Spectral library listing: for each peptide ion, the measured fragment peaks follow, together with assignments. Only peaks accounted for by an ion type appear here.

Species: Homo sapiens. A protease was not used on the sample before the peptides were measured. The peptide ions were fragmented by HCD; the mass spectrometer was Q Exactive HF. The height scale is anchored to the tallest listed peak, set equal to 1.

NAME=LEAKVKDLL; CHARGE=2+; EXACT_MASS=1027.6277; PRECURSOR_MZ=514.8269
72.082 = 0.861 imm V,
84.046 = 0.263 imm E-H2O,
84.082 = 0.261 imm K-NH3,
86.098 = 1.000 imm L/I,
101.109 = 0.030 imm K,
102.056 = 0.058 imm E,
132.103 = 0.439 y(1),
200.141 = 0.047 AK internal,
215.141 = 0.213 a(2),
243.136 = 0.417 b(2),
342.206 = 0.029 y(3)-H2O,
393.762 = 0.052 y(7)++,
449.278 = 0.054 b(8)++,
458.284 = 0.029 y(8)++,
488.313 = 0.035 y(4),
587.382 = 0.030 y(5),
784.464 = 0.029 b(7),
786.518 = 0.046 y(7)
$$$$
Assignment confidence: high

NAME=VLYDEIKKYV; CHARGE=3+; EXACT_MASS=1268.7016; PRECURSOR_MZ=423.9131
102.056 = 0.037 imm E,
118.088 = 0.094 y(1),
136.077 = 1.000 imm Y,
185.167 = 0.524 a(2),
213.162 = 0.130 b(2),
242.188 = 0.057 IK internal,
245.079 = 0.083 DE internal,
249.162 = 0.308 LY-CO internal,
251.105 = 0.101 YD-CO internal,
257.200 = 0.115 KK internal,
277.157 = 0.085 LY internal,
279.100 = 0.171 YD internal,
281.152 = 0.083 y(2),
358.164 = 0.050 DEI internal,
370.286 = 0.034 IKK internal,
381.235 = 0.078 y(6)-H2O++,
390.240 = 0.041 y(6)++,
408.144 = 0.106 YDE internal,
409.248 = 0.100 y(3),
420.264 = 0.034 KKY internal,
447.753 = 0.068 y(7)++,
520.281 = 0.037 y(8)-H2O++,
521.229 = 0.055 LYDE internal,
529.287 = 0.307 y(8)++,
537.345 = 0.117 y(4),
585.828 = 0.155 y(9)++,
650.432 = 0.084 y(5),
779.478 = 0.037 y(6),
894.499 = 0.122 y(7)
$$$$
Assignment confidence: high